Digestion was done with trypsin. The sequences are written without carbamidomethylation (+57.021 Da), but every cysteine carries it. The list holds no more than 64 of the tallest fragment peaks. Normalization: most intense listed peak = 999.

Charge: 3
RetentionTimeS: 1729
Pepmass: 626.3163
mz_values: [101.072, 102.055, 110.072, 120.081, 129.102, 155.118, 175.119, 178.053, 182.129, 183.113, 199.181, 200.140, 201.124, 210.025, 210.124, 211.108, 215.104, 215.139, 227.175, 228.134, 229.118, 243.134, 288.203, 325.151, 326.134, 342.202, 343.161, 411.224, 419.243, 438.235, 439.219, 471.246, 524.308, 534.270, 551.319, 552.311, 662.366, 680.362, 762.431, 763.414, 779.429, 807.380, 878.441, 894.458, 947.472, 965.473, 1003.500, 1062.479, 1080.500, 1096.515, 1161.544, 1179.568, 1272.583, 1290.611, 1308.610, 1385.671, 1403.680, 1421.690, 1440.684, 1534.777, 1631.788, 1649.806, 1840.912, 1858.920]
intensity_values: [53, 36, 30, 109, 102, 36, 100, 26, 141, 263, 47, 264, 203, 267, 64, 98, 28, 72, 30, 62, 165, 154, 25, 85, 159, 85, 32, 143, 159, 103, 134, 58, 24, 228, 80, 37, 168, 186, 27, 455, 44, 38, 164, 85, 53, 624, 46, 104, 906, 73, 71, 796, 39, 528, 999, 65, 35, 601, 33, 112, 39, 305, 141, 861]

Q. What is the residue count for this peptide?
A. Residues: 16.

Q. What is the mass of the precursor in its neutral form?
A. 1875.927 Da [(m/z − 1.00728) × 3].

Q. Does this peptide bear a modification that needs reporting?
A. No.

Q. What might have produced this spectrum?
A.
- QVDLIEVDSDTKDMLR (confidence 0.99)

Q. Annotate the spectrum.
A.
1308.610 → y11
1080.500 → y9
1179.568 → y10
965.473 → y8
1421.690 → y12
1290.611 → y11-H2O
763.414 → y6
1649.806 → y14
200.140 → a2
534.270 → y4
201.124 → internal-DL-CO
680.362 → b6-H2O
662.366 → y5
229.118 → internal-DL
878.441 → y7
326.134 → b3-NH3
419.243 → y3
243.134 → internal-IE
439.219 → b4-NH3
1534.777 → y13
438.235 → b4-H2O
175.119 → y1
211.108 → b2-NH3
894.458 → b8-H2O
342.202 → internal-DLI
325.151 → b3-H2O
551.319 → b5-H2O
1096.515 → b10-H2O
215.139 → internal-IE-CO
210.124 → y3^2
228.134 → b2
471.246 → internal-DLIE
101.072 → a1
199.181 → internal-LI-CO
779.429 → b7-H2O
1631.788 → y14-H2O
102.055 → Imm-E
1403.680 → y12-H2O
1440.684 → b13-H2O
343.161 → b3
227.175 → internal-LI
215.104 → internal-VD
288.203 → y2

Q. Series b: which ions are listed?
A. b2 and b3.

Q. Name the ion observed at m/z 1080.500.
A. m/z 1080.500 is identified as y9, representing the last 9 residues (DSDTKDMLR), charge 1+.

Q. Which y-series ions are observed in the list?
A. y1, y2, y3, y4, y5, y6, y7, y8, y9, y10, y11, y12, y13 and y14.

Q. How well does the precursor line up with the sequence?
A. By calculation the m/z is 626.3155, which means an error of +1.2 ppm.